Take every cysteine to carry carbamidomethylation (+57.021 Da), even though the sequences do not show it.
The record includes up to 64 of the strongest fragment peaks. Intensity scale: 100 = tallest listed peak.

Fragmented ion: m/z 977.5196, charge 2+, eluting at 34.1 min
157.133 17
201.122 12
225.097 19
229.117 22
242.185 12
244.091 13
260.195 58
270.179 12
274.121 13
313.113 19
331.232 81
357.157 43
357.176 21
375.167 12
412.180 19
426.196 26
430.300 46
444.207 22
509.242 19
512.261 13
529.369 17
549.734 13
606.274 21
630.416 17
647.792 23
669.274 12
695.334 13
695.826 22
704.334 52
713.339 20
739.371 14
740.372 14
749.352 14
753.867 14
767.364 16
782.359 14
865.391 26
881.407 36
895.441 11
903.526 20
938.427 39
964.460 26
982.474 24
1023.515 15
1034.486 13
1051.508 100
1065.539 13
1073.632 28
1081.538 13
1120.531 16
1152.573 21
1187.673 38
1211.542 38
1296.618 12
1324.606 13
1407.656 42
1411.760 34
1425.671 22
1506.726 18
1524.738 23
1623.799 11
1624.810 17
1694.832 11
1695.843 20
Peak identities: a2 at 201.122; internal SH at 225.097; b2 at 229.117; y2-18 at 242.185; internal DQ at 244.091; y2 at 260.195; internal VVA at 270.179; internal IC at 274.121; y3 at 331.232; internal CLT-18 at 357.157; b3 at 357.176; internal CLT at 375.167; b4-18 at 426.196; y4 at 430.300; b4 at 444.207; y5 at 529.369; b11(2+) at 606.274; y6 at 630.416; b13-18(2+) at 704.334; b13(2+) at 713.339; a7 at 739.371; b7-18 at 749.352; b14-18(2+) at 753.867; b7 at 767.364; b8 at 881.407; y8 at 903.526; b9 at 938.427; a10 at 1023.515; b10-17 at 1034.486; b10 at 1051.508; y10 at 1073.632; y11 at 1187.673; b11 at 1211.542; b13-18 at 1407.656; y13 at 1411.760; b13 at 1425.671; b14-18 at 1506.726; b14 at 1524.738; b15 at 1623.799; b15+i at 1624.810; b16 at 1694.832; b16+i at 1695.843
Assignment: IDQSVSHNGICLTVVAIK
P(correct): 0.99
Mods: only the fixed ones
Chemical formula: C84H144N24O27S
Monoisotopic mass: 1953.0353 Da
Intensity explained: 75%
Bonds covered: 14 of 17
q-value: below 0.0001
Species: Flavobacterium johnsoniae
Neutral mass: 1953.025 Da
Residues whose order the peaks leave open: I1-D2, S6-H7, I17-K18

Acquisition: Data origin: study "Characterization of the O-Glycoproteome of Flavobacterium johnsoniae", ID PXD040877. organism=Flavobacterium johnsoniae UW101. The study characterises the O-glycoproteome of the gliding Bacteroidota bacterium Flavobacterium johnsoniae, identifying glycosylation sites and the major glycan structure. Cells were fractionated into membrane (cell envelope), soluble and culture fluid fractions. Each fraction was separated by SDS-PAGE into 12 bands and analysed. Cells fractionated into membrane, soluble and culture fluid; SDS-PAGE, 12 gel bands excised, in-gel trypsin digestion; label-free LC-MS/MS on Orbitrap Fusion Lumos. Sample conditions: strain: UW101; material: soluble fraction; extract: SDS-PAGE gel bands, trypsin digest. Proteins were digested with trypsin. The spectra were recorded on Orbitrap Fusion Lumos.